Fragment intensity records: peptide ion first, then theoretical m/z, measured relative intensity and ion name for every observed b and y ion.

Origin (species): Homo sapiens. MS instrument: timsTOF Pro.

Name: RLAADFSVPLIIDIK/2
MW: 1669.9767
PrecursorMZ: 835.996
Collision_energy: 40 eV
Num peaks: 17
260.197 84 y2
341.230 13 b3
375.224 100 y3
412.267 23 b4
488.308 44 y4
527.294 55 b5
601.392 36 y5
674.362 20 b6
761.394 77 b7
811.529 37 y7
860.462 66 b8
1070.599 56 b10
1144.698 30 y10
1183.683 38 b11
1296.767 6 b12
1411.794 21 b13
1524.878 7 b14

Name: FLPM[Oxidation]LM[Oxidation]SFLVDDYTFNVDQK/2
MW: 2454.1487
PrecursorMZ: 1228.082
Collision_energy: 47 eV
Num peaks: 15
275.171 100 y2
390.198 52 y3
505.248 82 b4
603.310 93 y5
750.378 47 y6
765.367 47 b6
999.468 87 b8
1014.489 18 y8
1129.516 57 y9
1211.620 90 b10
1244.543 97 y10
1326.647 80 b11
1343.611 17 y11
1603.764 43 y13
1604.738 75 b13

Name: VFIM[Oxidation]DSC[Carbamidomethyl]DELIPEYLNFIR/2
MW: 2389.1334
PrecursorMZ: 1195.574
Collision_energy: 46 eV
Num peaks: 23
247.144 6 b2
288.203 5 y2
360.228 6 b3
435.271 11 y3
507.264 16 b4
549.314 9 y4
622.291 13 b5
662.398 10 y5
709.323 6 b6
825.462 11 y6
869.353 5 b7
954.504 5 y7
984.380 6 b8
1051.557 100 y8
1113.423 7 b9
1164.641 12 y9
1226.507 8 b10
1277.725 7 y10
1339.591 28 b11
1406.768 1 y11
1521.795 4 y12
1565.686 7 b13
1681.825 2 y13

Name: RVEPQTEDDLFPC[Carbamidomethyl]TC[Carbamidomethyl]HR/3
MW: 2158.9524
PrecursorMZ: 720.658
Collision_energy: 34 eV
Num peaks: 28
256.177 21 b2
287.132 27 y4++
305.669 8 b5++
312.178 15 y2
356.193 27 b6++
385.219 31 b3
415.673 40 y6++
472.209 18 y3
489.208 28 y7++
535.741 28 b9++
573.256 23 y4
592.283 30 b10++
603.263 11 y9++
610.331 8 b5
711.378 35 b6
714.344 18 b12++
725.298 21 y11++
733.287 57 y5
830.340 100 y6
840.421 24 b7
888.377 15 y14++
955.448 22 b8
977.408 36 y7
1070.475 23 b9
1090.492 19 y8
1183.559 19 b10
1320.546 10 y10
1330.627 4 b11